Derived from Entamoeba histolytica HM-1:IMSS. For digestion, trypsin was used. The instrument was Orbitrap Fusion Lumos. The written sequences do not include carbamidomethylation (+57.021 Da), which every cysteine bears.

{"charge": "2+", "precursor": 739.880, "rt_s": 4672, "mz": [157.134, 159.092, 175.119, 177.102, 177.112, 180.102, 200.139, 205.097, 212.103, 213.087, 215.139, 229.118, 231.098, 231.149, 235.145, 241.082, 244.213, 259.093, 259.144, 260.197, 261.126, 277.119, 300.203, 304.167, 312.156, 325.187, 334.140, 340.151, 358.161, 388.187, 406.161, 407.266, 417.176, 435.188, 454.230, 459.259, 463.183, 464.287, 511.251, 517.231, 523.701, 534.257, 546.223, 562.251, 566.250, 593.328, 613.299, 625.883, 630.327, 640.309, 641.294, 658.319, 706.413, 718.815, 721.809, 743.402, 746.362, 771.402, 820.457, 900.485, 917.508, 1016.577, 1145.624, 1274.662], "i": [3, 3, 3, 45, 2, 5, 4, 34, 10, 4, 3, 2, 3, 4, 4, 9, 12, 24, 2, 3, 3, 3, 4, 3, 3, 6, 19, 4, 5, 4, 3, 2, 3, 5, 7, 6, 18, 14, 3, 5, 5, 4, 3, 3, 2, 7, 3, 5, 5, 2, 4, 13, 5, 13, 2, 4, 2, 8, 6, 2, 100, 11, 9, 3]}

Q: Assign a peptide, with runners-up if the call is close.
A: GFEEVPNLEGFIK [secure]

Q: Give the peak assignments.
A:
917.508 → y8
177.102 → a2
205.097 → b2
259.093 → EE internal
334.140 → b3
463.183 → b4
464.287 → y4
658.319 → PNLEGF internal
1016.577 → y9
212.103 → PN internal
1145.624 → y10
241.082 → EE-H2O internal
593.328 → y5
454.230 → PNLE internal
325.187 → PNL internal
820.457 → y7
459.259 → y8 2+
358.161 → EEV internal
706.413 → y6
435.188 → a4
641.294 → b6-H2O
340.151 → EEV-H2O internal
534.257 → a5
511.251 → PNLEG internal
1274.662 → y11
231.098 → EE-CO internal
260.197 → y2
562.251 → b5
277.119 → FE internal
406.161 → FEE internal
407.266 → y3
900.485 → y8-NH3
229.118 → EV internal

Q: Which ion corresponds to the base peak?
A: m/z 917.508 is assigned as y8, that is, the last 8 residues (PNLEGFIK), charge 1+.

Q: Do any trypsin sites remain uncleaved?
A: It has none.

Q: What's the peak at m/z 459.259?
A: m/z 459.259: y8 2+, the last 8 residues (PNLEGFIK), charge 2+.

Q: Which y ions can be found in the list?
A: y2, y3, y4, y5, y6, y7, y8, y9, y10 and y11.